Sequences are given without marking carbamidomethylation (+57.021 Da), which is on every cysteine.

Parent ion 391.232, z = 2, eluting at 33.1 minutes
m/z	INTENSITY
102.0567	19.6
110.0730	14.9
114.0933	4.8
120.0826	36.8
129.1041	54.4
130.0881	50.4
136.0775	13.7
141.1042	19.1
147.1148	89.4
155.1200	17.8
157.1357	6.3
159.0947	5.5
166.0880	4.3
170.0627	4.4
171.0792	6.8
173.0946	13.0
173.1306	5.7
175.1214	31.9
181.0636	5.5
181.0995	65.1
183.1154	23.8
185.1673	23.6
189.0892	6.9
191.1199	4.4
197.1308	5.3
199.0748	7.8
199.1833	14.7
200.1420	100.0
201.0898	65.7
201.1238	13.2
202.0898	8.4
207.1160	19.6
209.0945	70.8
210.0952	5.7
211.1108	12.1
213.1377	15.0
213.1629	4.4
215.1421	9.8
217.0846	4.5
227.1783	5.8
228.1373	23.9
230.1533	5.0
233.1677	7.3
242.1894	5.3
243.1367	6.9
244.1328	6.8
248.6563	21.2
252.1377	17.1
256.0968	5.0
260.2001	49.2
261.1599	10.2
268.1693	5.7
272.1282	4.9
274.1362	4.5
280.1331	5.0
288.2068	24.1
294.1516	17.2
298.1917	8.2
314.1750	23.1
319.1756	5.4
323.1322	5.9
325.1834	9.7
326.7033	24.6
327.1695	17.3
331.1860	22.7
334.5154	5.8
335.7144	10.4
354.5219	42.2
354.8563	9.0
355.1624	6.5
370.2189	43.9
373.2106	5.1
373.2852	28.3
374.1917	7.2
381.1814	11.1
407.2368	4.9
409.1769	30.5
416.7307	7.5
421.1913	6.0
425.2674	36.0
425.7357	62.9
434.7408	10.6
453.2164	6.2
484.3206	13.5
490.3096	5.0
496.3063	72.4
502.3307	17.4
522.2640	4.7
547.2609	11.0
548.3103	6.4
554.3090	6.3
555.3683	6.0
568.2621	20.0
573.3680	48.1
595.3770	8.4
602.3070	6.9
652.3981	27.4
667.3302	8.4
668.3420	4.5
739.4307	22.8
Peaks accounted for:
E immonium	102.06
y1-H2O+	129.10
y1-NH3+	130.09
y1+	147.11
a2+	181.10
b2+	209.09
b2+ isotope	210.10
y2-H2O+	242.19
a3+	252.14
y2+	260.20
b3+	280.13
internal AEI	314.18
y6++	335.71
y3+	373.29
a4+	381.18
b4+	409.18
y4-H2O+	484.32
y4+	502.33
b5+	522.26
y5+	573.37
Putative IDs:
1) (-18.01)-EPAEIIK, 75%
2) none of these, 25%

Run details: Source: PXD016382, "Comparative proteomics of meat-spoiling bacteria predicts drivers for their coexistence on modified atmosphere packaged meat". Conditions of this sample: material: bacterial cells; medium: meat simulation medium; time: exponential growth phase. Protein cleavage by trypsin. The peptide ions were fragmented by HCD; the mass spectrometer was Q Exactive HF-X.